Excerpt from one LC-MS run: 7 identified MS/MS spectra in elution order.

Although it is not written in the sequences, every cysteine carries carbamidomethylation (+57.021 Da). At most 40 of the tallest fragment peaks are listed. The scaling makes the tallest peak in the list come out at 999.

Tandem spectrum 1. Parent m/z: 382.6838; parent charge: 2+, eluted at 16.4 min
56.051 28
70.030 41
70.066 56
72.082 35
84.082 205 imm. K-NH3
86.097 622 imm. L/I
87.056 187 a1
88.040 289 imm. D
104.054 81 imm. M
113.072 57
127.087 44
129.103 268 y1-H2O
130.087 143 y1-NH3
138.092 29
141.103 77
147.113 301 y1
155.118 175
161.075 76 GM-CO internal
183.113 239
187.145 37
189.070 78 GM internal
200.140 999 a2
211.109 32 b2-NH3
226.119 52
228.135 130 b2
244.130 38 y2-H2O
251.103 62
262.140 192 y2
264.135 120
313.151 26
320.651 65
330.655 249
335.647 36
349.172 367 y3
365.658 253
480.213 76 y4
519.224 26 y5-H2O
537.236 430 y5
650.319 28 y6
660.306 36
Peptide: NLGMSDK, probability 0.99
Theoretical neutral mass: 763.3534 Da; Backbone bonds with an ion: 6 of 6; Observed mass: 763.353 Da

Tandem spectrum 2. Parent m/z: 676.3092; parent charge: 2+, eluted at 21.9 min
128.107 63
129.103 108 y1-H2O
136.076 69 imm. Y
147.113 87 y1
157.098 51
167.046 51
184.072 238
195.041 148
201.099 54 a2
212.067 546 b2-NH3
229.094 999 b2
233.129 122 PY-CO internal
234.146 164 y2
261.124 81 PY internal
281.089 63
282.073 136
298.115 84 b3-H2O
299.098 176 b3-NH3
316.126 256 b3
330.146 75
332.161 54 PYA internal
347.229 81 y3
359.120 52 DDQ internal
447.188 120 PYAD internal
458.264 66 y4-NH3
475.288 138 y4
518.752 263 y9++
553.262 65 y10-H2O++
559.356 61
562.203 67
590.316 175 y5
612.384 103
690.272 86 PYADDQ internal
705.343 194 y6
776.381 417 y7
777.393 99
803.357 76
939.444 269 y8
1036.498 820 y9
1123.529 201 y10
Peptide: NNSPYADDQLSK, probability 0.99
Theoretical neutral mass: 1350.6052 Da; Backbone bonds with an ion: 10 of 11; Observed mass: 1350.604 Da

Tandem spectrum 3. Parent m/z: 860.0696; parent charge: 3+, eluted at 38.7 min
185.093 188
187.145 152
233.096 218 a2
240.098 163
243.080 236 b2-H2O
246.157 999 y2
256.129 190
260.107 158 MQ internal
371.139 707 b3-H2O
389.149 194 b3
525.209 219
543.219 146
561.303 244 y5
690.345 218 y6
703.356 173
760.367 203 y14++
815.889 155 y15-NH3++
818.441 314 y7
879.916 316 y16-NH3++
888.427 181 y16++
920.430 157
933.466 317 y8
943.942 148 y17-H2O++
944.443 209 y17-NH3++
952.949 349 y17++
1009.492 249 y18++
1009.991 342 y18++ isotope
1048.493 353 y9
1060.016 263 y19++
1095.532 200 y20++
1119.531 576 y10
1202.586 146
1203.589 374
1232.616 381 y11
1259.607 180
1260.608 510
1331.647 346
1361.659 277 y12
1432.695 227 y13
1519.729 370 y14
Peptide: EMQATLEQQSAELADDKESIDAR, probability 0.99
Theoretical neutral mass: 2577.1864 Da; Backbone bonds with an ion: 16 of 22; Observed mass: 2577.187 Da

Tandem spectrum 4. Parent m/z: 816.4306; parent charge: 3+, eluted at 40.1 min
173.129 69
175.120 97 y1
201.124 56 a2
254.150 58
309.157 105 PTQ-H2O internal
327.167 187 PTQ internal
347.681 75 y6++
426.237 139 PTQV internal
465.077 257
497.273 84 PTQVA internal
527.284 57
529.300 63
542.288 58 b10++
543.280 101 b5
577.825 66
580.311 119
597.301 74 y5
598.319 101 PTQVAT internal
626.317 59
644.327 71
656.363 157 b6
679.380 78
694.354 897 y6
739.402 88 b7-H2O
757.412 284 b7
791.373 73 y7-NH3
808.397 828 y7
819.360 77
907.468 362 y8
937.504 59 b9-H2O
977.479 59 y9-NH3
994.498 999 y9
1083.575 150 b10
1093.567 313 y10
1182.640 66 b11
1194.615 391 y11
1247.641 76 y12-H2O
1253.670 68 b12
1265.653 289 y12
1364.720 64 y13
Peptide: IDKEGLTPTQVATVSVNPSTAYR, probability 0.99
Theoretical neutral mass: 2446.2704 Da; Backbone bonds with an ion: 13 of 22; Observed mass: 2446.270 Da

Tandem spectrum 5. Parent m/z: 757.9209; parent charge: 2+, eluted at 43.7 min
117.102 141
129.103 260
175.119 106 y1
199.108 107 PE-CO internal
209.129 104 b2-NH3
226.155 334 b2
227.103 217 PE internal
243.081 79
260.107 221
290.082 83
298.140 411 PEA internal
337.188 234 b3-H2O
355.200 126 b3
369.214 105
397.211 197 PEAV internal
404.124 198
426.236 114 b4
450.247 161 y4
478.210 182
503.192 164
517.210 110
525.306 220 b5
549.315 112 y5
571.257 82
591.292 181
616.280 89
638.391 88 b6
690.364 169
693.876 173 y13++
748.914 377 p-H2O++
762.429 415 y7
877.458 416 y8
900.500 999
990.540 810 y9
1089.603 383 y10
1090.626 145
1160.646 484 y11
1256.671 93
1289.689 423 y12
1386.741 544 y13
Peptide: KPEAVIDNVVAFGR, probability 0.99
Theoretical neutral mass: 1513.8253 Da; Backbone bonds with an ion: 10 of 13; Observed mass: 1513.827 Da

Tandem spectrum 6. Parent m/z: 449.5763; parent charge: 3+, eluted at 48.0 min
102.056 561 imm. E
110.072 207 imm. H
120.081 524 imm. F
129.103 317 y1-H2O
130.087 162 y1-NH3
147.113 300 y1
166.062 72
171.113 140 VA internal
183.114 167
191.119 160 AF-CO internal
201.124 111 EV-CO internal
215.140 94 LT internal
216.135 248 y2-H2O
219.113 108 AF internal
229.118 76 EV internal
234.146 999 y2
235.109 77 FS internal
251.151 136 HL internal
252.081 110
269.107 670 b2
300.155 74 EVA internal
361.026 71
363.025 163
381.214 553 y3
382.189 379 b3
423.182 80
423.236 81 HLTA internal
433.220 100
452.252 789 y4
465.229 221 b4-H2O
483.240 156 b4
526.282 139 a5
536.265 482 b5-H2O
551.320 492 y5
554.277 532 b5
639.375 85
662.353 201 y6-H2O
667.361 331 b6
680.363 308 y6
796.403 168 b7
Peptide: MHLTALEVAFSK, probability 0.99
Theoretical neutral mass: 1345.7064 Da; Backbone bonds with an ion: 10 of 11; Observed mass: 1345.707 Da

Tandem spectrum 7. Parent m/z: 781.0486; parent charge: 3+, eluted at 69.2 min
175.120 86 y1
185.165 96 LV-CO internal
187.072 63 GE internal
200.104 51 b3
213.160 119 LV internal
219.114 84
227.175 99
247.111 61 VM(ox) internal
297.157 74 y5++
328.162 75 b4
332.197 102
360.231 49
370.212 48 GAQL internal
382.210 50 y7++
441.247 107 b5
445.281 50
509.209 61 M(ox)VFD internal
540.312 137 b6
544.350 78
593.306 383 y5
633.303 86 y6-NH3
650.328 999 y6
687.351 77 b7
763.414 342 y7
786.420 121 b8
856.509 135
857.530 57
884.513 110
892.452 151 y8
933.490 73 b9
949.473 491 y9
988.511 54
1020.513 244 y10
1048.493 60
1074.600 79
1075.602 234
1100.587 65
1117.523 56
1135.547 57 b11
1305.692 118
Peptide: AGAQLVM(ox)VFDSWAGELGPASYR, probability 0.99
Theoretical neutral mass: 2340.1209 Da; Backbone bonds with an ion: 15 of 21; Observed mass: 2340.124 Da

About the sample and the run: The sample originates from Fusarium graminearum. Recorded for this sample: extract: stress granule-enriched fraction. Cleavage enzyme: trypsin. Spectrometer: Q Exactive.